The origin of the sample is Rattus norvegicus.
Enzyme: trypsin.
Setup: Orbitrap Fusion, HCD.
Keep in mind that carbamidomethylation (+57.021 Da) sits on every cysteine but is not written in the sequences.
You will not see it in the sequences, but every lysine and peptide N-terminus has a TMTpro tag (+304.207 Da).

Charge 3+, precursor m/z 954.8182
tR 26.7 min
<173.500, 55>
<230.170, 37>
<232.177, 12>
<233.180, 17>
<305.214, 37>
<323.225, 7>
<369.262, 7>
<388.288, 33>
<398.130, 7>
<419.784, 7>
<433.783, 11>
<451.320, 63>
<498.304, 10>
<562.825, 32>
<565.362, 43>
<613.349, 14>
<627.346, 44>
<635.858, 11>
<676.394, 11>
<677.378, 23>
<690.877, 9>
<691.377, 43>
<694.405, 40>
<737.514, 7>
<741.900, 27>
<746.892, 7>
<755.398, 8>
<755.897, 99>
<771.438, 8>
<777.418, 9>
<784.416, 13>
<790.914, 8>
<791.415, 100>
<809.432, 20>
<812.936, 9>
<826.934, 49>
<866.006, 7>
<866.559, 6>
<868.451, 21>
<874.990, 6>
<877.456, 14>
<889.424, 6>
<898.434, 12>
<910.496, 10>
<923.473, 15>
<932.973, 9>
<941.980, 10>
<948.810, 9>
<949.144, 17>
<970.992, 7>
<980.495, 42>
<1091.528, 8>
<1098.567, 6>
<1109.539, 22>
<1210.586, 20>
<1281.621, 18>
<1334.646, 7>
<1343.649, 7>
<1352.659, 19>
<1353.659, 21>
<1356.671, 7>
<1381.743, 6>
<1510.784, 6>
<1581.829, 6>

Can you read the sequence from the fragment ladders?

Taking the precursor at m/z 954.8182 with its charge of 3+, we get a neutral mass of 2861.433 Da.

Here is the y series, read from the C-terminus and starting from water plus a proton (19.018):
y1 451.320: +432.302 = K(+304.21)
y2 565.362: +114.042 = N
y3 694.405: +129.043 = E
y4 809.432: +115.027 = D
y5 923.473: +114.041 = N
y6 980.495: +57.022 = G
y7 1109.539: +129.044 = E
y8 1210.586: +101.047 = T
y9 1281.621: +71.035 = A
y10 1352.659: +71.038 = A
The last y ion falls 1509.78 short of MH+, which corresponds to an open gap

With a proton (1.007) as the starting point, the b ladder from the N-terminus reads:
b1 737.514: +736.507 = K(+304.21) with the terminal +304.21
b2 866.559: +129.045 = E
b ion 1381.743: +515.184 = an open gap
b ion 1510.784: +129.041 = E
b ion 1581.829: +71.045 = A

Sequence with mass gaps: KE<515.184>EAATEGNDENK.

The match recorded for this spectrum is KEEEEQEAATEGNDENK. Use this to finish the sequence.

The gap of 515.184 is EEEQ, calculated 515.186.
The whole peptide comes to 2861.435 Da, against 2861.433 measured.

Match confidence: 0.99
Peak labels:
* 451.320 = y1
* 565.362 = y2
* 694.405 = y3
* 809.432 = y4
* 923.473 = y5
* 980.495 = y6
* 1109.539 = y7
* 1210.586 = y8
* 1281.621 = y9
* 1352.659 = y10
* 737.514 = b1
* 369.262 = b1^2
* 866.559 = b2
* 433.783 = b2^2
* 498.304 = b3^2
* 562.825 = b4^2
* 627.346 = b5^2
* 1381.743 = b6
* 691.377 = b6^2
* 1510.784 = b7
* 755.897 = b7^2
* 1581.829 = b8
* 791.415 = b8^2
* 826.934 = b9^2
* 877.456 = b10^2
* 941.980 = b11^2
* 676.394 = y3-H2O
* 677.378 = y3-NH3
* 1091.528 = y7-H2O
* 1334.646 = y10-H2O
* 746.892 = b7-H2O^2
* 868.451 = b10-H2O^2
* 932.973 = b11-H2O^2
* 948.810 = parent-H2O^3
* 949.144 = parent-NH3^3
* 305.214 = whole tag
* 1353.659 = y10 M+1